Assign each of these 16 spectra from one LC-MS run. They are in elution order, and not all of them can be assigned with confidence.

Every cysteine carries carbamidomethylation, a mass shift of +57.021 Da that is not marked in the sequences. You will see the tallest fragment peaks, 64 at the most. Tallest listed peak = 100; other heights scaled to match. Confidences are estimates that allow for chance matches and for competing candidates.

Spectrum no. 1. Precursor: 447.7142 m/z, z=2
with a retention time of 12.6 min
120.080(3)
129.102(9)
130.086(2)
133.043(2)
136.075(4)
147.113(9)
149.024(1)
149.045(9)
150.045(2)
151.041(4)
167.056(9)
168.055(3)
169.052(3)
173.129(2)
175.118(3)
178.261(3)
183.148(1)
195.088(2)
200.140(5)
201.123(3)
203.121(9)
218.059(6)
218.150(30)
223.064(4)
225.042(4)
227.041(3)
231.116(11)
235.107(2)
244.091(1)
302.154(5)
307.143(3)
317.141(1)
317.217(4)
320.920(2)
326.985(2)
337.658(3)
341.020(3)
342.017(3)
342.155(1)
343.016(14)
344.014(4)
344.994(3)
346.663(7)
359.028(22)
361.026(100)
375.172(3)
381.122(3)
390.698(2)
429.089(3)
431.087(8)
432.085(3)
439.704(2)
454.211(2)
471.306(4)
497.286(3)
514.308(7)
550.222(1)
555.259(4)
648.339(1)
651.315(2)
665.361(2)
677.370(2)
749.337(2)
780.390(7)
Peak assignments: no ion series assigned
ID: unidentified

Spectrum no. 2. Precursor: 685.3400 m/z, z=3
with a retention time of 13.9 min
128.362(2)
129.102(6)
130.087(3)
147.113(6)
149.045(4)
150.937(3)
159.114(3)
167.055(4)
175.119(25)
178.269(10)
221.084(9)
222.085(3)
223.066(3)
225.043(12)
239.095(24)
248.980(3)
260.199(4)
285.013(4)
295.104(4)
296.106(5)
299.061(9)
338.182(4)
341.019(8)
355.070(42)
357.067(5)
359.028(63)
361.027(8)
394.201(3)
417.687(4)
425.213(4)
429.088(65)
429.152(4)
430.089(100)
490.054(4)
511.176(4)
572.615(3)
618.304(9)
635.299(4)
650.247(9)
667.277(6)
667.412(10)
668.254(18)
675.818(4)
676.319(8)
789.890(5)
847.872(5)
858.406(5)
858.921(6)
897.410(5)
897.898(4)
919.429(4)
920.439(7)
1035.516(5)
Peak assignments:
y1: 147.113
y2: 260.199
y9: 1035.516
y14^2: 789.890
y15^2: 858.406
y15^3: 572.615
y16^3: 618.304
b3: 338.182
b7^2: 417.687
b15^2: 847.872
b16^2: 897.410
y1-18: 129.102
y1-17: 130.087
ID: LSHHACQIAHEHTDGVIK selected as M+1
Estimated probability: 90%
Molecular formula: C87H137N29O27S
Monoisotopic mass: 2051.9959 Da
Bonds covered: 8 of 17
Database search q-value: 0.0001
Source protein: Cytochrome P450 4A14 (Cyp4a14, O35728)
Residues: 248-265
Order not fixed by the main ion series: L1-S2, A5-Q7, I8-A9, H10-G15

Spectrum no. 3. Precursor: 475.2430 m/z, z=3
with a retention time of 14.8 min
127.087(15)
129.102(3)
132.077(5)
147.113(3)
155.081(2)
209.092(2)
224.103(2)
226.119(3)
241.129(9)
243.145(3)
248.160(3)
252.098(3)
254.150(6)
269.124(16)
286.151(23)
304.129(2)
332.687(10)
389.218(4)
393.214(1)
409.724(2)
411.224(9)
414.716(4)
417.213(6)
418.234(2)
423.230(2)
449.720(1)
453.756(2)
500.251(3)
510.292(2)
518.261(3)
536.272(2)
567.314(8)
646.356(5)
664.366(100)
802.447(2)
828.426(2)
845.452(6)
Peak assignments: no ion series assigned
ID: no confident match

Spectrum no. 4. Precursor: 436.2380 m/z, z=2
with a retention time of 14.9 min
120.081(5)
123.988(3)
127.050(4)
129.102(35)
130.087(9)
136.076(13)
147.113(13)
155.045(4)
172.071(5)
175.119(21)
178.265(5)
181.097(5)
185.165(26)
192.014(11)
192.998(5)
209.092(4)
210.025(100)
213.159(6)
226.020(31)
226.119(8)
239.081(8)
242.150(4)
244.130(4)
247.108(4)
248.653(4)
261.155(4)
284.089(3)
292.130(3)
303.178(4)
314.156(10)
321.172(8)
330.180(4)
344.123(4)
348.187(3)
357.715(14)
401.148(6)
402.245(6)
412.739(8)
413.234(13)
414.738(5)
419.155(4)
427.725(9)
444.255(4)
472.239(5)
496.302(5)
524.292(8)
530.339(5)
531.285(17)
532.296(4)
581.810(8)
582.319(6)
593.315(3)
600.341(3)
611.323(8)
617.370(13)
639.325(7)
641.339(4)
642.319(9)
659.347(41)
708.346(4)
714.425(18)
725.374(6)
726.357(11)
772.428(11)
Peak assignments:
y1: 147.113
y2: 261.155
y3: 348.187
b2: 314.156
b4: 524.292
b5: 611.323
b6: 725.374
y1-18: 129.102
y1-17: 130.087
y2-17: 244.130
y3-18: 330.180
b5-18: 593.315
b6-17: 708.346
parent-17^2: 427.725
ID: (carb)-RNPLSNK
Estimated probability: 35%

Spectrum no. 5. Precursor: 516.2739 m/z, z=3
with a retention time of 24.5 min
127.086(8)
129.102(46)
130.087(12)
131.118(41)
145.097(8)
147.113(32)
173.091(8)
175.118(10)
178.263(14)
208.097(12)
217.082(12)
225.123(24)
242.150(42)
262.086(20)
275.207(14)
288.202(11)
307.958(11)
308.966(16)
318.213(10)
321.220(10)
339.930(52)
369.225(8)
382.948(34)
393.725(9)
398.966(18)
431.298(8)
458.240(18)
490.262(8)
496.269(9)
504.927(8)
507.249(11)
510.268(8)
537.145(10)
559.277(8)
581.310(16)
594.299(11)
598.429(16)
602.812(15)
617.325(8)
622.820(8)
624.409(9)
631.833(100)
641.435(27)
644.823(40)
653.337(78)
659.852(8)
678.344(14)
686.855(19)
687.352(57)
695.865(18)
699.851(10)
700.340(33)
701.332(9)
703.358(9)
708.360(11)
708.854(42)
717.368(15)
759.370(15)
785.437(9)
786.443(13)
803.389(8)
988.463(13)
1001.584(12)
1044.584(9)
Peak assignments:
y1: 147.113
y2: 318.213
y3: 431.298
y5: 641.435
y5^2: 321.220
y8: 1044.584
y9^2: 602.812
y10^2: 653.337
y11^2: 717.368
b2: 242.150
y1-18: 129.102
y1-17: 130.087
y5-17: 624.409
y9-17^2: 594.299
y10-17^2: 644.823
y11-18^2: 708.360
y11-17^2: 708.854
b2-17: 225.123
parent-18^3: 510.268
TCCD internal: 537.145
ID: LQTCCDKPLLK(carb)K
Estimated probability: 80%

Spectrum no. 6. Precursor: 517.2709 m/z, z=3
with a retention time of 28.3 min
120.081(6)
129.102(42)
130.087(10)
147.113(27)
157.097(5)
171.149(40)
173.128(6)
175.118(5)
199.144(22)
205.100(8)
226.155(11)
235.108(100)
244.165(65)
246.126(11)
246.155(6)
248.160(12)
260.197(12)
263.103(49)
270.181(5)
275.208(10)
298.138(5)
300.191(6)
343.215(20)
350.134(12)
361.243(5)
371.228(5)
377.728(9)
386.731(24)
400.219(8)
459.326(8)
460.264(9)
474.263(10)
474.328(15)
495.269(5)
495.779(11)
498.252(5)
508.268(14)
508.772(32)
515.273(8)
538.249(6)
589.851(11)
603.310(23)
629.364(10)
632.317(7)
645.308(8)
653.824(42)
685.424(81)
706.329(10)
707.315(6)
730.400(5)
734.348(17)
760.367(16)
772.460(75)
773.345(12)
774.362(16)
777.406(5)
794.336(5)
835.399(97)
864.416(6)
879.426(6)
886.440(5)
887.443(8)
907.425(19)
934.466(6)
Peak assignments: no ion series assigned
ID: unidentified

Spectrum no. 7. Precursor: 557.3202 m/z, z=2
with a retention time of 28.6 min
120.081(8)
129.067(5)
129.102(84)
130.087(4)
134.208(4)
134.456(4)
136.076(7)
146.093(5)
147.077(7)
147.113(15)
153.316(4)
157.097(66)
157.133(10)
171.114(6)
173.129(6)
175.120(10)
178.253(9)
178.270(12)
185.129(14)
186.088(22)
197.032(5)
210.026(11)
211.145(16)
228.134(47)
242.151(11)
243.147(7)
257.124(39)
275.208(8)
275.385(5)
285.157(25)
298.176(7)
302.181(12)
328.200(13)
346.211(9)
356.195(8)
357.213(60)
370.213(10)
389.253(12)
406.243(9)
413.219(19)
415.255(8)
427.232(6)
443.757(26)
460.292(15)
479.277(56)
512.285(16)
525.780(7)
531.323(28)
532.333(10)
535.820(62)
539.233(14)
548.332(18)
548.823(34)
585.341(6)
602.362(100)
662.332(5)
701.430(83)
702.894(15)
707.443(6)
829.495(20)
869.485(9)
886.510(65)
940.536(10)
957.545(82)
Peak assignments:
y1: 147.113
y2: 275.208
y3: 389.253
y4: 460.292
y5: 531.323
y6: 602.362
y7: 701.430
y8: 829.495
y8^2: 415.255
y9: 886.510
y9^2: 443.757
y10: 957.545
y10^2: 479.277
b1: 157.097
b2: 228.134
b3: 285.157
b4: 413.219
b5: 512.285
y1-17: 130.087
y6-17: 585.341
y9-17: 869.485
y10-17: 940.536
a1: 129.102
AG internal: 129.067
VA internal: 171.114
GQ internal: 186.088
VAA internal: 242.151
NK internal: 243.147
AGQ internal: 257.124
AGQV internal: 356.195
ID: (carb)-IAGQVAAANKK
Estimated probability: 90%
Molecular formula: C47H84N16O15
Monoisotopic mass: 1112.6302 Da
Bonds covered: 10 of 10
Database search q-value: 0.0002
Source protein: Small ribosomal subunit protein eS19 (Rps19, Q9CZX8)
Residues: 134-144
Order not fixed by the main ion series: none

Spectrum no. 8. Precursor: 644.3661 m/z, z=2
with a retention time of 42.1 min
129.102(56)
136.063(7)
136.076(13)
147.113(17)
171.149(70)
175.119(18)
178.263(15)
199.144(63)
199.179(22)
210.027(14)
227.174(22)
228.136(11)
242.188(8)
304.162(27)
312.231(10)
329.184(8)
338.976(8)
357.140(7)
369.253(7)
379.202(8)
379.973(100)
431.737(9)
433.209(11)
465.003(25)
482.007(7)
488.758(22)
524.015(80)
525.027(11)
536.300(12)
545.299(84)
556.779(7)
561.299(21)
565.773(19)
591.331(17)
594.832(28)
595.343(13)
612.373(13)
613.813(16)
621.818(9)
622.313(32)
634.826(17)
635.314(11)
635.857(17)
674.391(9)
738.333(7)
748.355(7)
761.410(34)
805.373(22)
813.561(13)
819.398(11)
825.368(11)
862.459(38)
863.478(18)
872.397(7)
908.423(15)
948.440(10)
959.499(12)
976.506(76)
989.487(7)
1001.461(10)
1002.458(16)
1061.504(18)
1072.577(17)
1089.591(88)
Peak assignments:
y1: 175.119
y2: 304.162
y3: 433.209
y4: 561.299
y5: 674.391
y6: 761.410
y7: 862.459
y7^2: 431.737
y8: 976.506
y8^2: 488.758
y9: 1089.591
y9^2: 545.299
y10^2: 594.832
b2: 199.144
b3: 312.231
y5-17^2: 329.184
y9-17: 1072.577
y9-18^2: 536.300
a2: 171.149
parent-17^2: 635.857
LN internal: 228.136
LK internal: 242.188
ID: VVLNTSLKEER
Estimated probability: 99%
Molecular formula: C55H98N16O19
Monoisotopic mass: 1286.7194 Da
Bonds covered: 10 of 10
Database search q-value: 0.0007
Source protein: Aldo-keto reductase family 1 member C21 (Akr1c21, Q91WR5)
Residues: 266-276
Order not fixed by the main ion series: none

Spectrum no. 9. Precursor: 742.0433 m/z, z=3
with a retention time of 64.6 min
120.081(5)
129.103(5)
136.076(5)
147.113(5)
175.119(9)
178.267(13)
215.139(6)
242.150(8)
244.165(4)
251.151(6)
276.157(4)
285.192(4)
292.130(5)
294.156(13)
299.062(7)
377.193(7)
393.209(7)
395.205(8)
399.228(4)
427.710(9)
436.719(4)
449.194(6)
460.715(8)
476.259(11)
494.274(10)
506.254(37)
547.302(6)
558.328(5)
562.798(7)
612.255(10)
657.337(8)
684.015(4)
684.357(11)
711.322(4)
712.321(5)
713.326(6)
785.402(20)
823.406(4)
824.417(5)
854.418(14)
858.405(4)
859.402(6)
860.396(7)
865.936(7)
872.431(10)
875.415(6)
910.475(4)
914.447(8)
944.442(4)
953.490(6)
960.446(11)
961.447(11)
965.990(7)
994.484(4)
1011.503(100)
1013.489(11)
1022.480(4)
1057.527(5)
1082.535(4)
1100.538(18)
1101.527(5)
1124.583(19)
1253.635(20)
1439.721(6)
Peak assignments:
y1: 175.119
y4: 547.302
y5: 684.357
y6^2: 393.209
y7: 914.447
y8: 1011.503
y8^2: 506.254
y9: 1124.583
y9^2: 562.798
y10: 1253.635
y14^2: 865.936
y16^2: 965.990
b2: 294.156
b3: 395.205
b4: 494.274
b5: 657.337
b6: 785.402
b7: 872.431
b7^2: 436.719
b9: 1100.538
b12: 1439.721
y8-17: 994.484
b3-18: 377.193
b4-18: 476.259
b7-18: 854.418
b7-18^2: 427.710
b8-18: 953.490
b9-18: 1082.535
b16-17^2: 960.446
a1: 129.103
YQ internal: 292.130
imm(Y): 136.076
ID: (carb)-LHTVYQSVELPETHQMLR
Estimated probability: 90%
Molecular formula: C97H154N28O30S
Monoisotopic mass: 2223.1106 Da
Bonds covered: 14 of 17
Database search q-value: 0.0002
Source protein: Short-chain specific acyl-CoA dehydrogenase, mitochondrial (Acads, Q07417)
Residues: 25-42
Order not fixed by the main ion series: L1-H2, Q15-L17

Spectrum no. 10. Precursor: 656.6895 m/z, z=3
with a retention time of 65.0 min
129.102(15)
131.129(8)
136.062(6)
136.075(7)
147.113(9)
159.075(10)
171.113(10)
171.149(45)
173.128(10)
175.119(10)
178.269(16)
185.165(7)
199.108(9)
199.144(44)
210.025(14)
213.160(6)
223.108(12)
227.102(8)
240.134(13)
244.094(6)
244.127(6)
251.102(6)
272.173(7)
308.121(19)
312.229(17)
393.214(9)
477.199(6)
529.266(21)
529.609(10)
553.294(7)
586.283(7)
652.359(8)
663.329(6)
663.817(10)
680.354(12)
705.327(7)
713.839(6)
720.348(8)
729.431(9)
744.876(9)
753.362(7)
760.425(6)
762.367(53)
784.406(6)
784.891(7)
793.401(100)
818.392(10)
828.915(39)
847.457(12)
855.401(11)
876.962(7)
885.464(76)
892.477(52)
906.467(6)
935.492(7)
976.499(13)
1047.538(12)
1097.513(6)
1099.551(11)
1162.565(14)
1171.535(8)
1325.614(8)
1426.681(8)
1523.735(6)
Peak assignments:
y1: 147.113
y6: 760.425
y9: 1099.551
y11^2: 680.354
y12^2: 744.876
y13^2: 793.401
y14^2: 828.915
y15^2: 885.464
b2: 199.144
b3: 312.229
y1-18: 129.102
y13-17^2: 784.891
a2: 171.149
VL-28 internal: 185.165
PE-28 internal: 199.108
VL internal: 213.160
PE internal: 227.102
DQ internal: 244.094
ID: VVLAPEFLSHDRDQLTK
Estimated probability: 99%
Molecular formula: C88H142N24O27
Monoisotopic mass: 1967.0476 Da
Bonds covered: 8 of 16
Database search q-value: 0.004
Source protein: Acyl-coenzyme A synthetase ACSM2, mitochondrial (Acsm2, Q8K0L3)
Residues: 510-526
Order not fixed by the main ion series: F7-L8, S9-D11, R12-T16

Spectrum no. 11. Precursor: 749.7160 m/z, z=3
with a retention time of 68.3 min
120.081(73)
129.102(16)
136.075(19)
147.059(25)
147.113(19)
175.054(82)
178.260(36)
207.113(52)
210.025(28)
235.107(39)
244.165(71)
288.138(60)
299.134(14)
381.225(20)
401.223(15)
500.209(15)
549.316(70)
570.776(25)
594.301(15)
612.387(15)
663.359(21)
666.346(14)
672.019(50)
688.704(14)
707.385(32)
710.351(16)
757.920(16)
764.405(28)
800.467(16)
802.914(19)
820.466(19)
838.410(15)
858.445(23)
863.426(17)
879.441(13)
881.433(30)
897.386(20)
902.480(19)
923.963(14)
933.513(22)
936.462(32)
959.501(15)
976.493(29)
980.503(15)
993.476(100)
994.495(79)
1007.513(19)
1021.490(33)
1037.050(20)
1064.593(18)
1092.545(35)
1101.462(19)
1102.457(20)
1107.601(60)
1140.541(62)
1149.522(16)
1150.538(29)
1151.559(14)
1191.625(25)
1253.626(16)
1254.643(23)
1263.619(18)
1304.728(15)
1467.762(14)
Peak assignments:
y1: 147.113
y2: 244.165
y3: 381.225
y5: 549.316
y6: 663.359
y7: 764.405
y8: 879.441
y9: 936.462
y10: 993.476
y11: 1140.541
y11^2: 570.776
y12: 1253.626
y14: 1467.762
y15^2: 802.914
y17^2: 923.963
y18^2: 980.503
y19^2: 1037.050
b1: 175.054
b2: 288.138
b3: 401.223
b7: 881.433
b9: 1107.601
y1-18: 129.102
b7-18: 863.426
b8-18: 976.493
a1: 147.059
imm(F): 120.081
ID: (carb)-MLINQHTLLFGGDTNPAHPK
Estimated probability: 90%
Molecular formula: C99H155N29O29S
Monoisotopic mass: 2246.1266 Da
Bonds covered: 17 of 19
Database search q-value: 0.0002
Source protein: [Pyruvate dehydrogenase (acetyl-transferring)] kinase isozyme 3, mitochondrial (Pdk3, Q922H2)
Residues: 163-182
Order not fixed by the main ion series: N4-Q5, P16-A17

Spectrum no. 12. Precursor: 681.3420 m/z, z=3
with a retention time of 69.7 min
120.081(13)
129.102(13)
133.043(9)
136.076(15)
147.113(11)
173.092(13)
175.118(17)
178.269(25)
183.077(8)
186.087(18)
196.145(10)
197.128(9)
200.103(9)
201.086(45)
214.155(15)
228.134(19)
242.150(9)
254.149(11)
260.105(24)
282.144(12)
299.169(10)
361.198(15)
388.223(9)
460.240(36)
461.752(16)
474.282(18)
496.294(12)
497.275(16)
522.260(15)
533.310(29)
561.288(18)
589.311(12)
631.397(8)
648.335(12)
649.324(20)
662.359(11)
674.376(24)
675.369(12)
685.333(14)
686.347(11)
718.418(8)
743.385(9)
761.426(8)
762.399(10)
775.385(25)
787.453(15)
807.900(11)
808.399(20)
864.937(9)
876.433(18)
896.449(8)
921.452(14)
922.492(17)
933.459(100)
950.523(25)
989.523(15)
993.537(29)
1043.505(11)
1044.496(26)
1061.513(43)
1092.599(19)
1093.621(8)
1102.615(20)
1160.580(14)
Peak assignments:
y1: 147.113
y5: 533.310
y6: 648.335
y7: 761.426
y8: 921.452
y16^2: 808.399
y17^2: 864.937
b2: 186.087
b12^2: 561.288
y1-18: 129.102
b8-18: 775.385
imm(F): 120.081
imm(C(cam)): 133.043
ID: (carb)-AAQIGAHTLSGACLDPAAFK
Estimated probability: 35%

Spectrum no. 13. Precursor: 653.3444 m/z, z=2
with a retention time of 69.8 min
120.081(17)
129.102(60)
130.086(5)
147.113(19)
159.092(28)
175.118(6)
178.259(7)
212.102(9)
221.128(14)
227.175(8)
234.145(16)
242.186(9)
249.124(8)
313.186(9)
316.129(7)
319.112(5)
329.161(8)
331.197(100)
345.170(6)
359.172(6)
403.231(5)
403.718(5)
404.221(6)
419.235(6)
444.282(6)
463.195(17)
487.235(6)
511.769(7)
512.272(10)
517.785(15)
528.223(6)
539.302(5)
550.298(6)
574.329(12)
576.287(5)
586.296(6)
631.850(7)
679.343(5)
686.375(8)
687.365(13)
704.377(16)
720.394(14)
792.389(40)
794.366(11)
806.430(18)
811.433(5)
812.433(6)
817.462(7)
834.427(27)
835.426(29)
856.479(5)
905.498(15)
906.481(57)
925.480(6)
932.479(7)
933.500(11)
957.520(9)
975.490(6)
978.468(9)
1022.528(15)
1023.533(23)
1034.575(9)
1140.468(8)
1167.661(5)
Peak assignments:
y1: 147.113
y2: 234.145
y3: 331.197
y4: 444.282
y6: 720.394
y7: 906.481
y8: 1034.575
y8^2: 517.785
y9^2: 574.329
b4: 586.296
b7: 975.490
y1-18: 129.102
y1-17: 130.086
y3-18: 313.186
WEF internal: 463.195
imm(F): 120.081
imm(W): 159.092
ID: (carb)-DIKWEFIPSK
Estimated probability: 85%
Molecular formula: C62H92N14O17
Monoisotopic mass: 1304.6765 Da
Bonds covered: 8 of 9
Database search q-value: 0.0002
Source protein: V-type proton ATPase catalytic subunit A (Atp6v1a, P50516)
Residues: 130-139
Order not fixed by the main ion series: E5-F6

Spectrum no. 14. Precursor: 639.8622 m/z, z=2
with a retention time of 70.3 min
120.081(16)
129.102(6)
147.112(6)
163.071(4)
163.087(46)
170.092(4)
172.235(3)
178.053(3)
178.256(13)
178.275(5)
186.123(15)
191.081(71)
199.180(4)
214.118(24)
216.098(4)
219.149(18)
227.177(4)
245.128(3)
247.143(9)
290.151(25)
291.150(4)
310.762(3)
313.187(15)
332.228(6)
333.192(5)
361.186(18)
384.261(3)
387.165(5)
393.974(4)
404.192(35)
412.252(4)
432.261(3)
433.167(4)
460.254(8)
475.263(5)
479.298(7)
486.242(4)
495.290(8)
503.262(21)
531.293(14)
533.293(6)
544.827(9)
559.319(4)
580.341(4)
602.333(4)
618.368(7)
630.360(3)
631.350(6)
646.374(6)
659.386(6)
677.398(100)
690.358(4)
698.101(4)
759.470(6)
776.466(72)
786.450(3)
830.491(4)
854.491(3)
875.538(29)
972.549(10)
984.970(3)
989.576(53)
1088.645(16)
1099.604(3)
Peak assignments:
y1: 147.112
y3: 332.228
y4: 479.298
y5: 580.341
y6: 677.398
y7: 776.466
y8: 875.538
y9: 989.576
y9^2: 495.290
y10: 1088.645
y10^2: 544.827
b1: 191.081
b2: 290.151
b3: 404.192
b4: 503.262
b5: 602.333
y1-18: 129.102
y6-18: 659.386
y9-17: 972.549
b3-17: 387.165
b4-17: 486.242
a1: 163.087
a4: 475.263
parent-17^2: 631.350
GK internal: 186.123
VN internal: 214.118
VNV internal: 313.187
FGK internal: 333.192
VNVV internal: 412.252
PTFGK internal: 531.293
imm(F): 120.081
ID: (carb)-FVNVVPTFGKK
Estimated probability: 85%
Molecular formula: C61H95N15O15
Monoisotopic mass: 1277.7132 Da
Bonds covered: 9 of 10
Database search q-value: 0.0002
Source protein: Ubiquitin-like FUBI-ribosomal protein eS30 fusion protein (Fau, P62862)
Residues: 116-126
Order not fixed by the main ion series: G9-K10

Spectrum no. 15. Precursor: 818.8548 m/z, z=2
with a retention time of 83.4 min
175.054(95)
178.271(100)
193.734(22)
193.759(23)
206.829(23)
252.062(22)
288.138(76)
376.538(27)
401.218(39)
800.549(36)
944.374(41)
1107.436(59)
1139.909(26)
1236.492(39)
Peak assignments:
y8: 944.374
y9: 1107.436
y10: 1236.492
b1: 175.054
b2: 288.138
b3: 401.218
ID: (carb)-MLLEYTDSSYDEK
Estimated probability: 40%

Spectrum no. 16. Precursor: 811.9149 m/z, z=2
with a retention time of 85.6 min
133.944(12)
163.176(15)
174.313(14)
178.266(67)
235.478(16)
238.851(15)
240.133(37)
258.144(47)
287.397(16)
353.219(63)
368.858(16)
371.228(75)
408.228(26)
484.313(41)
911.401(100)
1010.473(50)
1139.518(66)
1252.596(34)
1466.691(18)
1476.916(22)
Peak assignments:
y3: 408.228
y9: 911.401
y10: 1010.473
y11: 1139.518
y12: 1252.596
b2: 258.144
b3: 371.228
b4: 484.313
b2-18: 240.133
b3-18: 353.219
ID: (carb)-LTLLEVGCGTGANFK
Estimated probability: 40%

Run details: Sample from Mus musculus. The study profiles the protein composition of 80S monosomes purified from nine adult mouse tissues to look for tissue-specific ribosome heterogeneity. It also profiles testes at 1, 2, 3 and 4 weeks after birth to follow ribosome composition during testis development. Recorded for this sample: material: kidney; time: adult; extract: 80S ribosome (monosome) proteins. The peptides come from proteins digested with trypsin. The instrument was Orbitrap Fusion Lumos, and the fragmentation method was HCD.